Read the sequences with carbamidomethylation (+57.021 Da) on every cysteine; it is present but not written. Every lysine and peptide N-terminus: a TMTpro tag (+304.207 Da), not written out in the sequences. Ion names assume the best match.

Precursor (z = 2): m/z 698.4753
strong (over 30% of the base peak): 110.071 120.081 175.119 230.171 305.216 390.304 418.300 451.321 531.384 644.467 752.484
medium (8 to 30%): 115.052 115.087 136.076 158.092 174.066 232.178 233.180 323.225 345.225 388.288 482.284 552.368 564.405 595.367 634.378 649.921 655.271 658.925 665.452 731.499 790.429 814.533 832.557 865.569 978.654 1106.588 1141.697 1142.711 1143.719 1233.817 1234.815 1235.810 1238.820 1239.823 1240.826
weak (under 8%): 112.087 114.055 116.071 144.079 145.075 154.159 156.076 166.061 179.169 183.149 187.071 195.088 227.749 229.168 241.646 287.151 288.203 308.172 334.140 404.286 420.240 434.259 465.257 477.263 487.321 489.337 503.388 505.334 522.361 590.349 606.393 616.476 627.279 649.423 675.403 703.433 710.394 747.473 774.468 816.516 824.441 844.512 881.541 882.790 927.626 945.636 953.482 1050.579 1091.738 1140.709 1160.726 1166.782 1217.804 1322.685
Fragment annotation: 305.216: tag ion, 390.304: a1+, 418.300: b1+, 451.321: y1+, 503.388: a2+, 531.384: b2+, 564.405: y2+, 616.476: a3+, 644.467: b3+, 665.452: y3+, 731.499: b4+, 752.484: y4+, 814.533: b5-H2O+, 865.569: y5+, 927.626: b6-H2O+, 945.636: b6+, 978.654: y6+
Plausible peptides:
- LILSTLK - 35%
- ILLSTLK - 35%
- LIISTLK - 20%
- LLISTLK - 10%

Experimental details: Taxonomy: Homo sapiens. Experimental condition: material: cells. Digestion: trypsin. Fragmentation mode: HCD.